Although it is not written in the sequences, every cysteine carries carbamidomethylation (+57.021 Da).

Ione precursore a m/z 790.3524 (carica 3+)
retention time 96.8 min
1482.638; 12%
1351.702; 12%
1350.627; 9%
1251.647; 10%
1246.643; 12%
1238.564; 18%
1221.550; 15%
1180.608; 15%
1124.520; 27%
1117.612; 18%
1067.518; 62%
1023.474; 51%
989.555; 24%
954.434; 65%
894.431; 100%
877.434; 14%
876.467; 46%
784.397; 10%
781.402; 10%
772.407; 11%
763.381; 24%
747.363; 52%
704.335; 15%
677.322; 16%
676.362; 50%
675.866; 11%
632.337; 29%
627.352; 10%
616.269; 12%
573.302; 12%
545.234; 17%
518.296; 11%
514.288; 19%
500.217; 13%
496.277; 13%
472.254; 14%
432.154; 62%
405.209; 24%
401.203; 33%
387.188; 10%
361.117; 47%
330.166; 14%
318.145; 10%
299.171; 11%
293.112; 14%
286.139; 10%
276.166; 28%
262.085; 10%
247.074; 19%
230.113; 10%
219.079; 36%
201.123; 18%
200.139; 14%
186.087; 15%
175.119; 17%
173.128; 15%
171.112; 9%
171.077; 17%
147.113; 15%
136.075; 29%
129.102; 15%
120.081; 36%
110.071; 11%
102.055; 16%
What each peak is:
894.43 → y7
432.15 → b4
747.36 → y6
1023.47 → y8
361.12 → b3
120.08 → Imm-F
219.08 → a2
632.34 → y5
276.17 → y2
1124.52 → y9
405.21 → y3
247.07 → b2
1238.56 → y10
175.12 → y1
545.23 → b5
102.06 → Imm-E
186.09 → internal NA
1482.64 → y12
616.27 → b6
518.30 → y4
299.17 → internal NAL
387.19 → internal TGLD
286.14 → internal GLD
230.11 → internal ATG
171.11 → internal GL
What it could be: {"DMNALATGLDENTEFDNLETR": "99%"}
Modified residues: none
Elemental formula: C97H153N27O40S
Monoisotopic mass: 2368.0489 Da
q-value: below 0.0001
Measured neutral mass: 2368.035 Da
Residues whose order the peaks leave open: D1-M2, T7-L9, D10-E11

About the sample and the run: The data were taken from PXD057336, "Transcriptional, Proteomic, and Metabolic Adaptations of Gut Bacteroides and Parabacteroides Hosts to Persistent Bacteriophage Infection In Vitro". The peptides come from proteins digested with trypsin. Which instrument and fragmentation? Orbitrap Exploris 480 and HCD.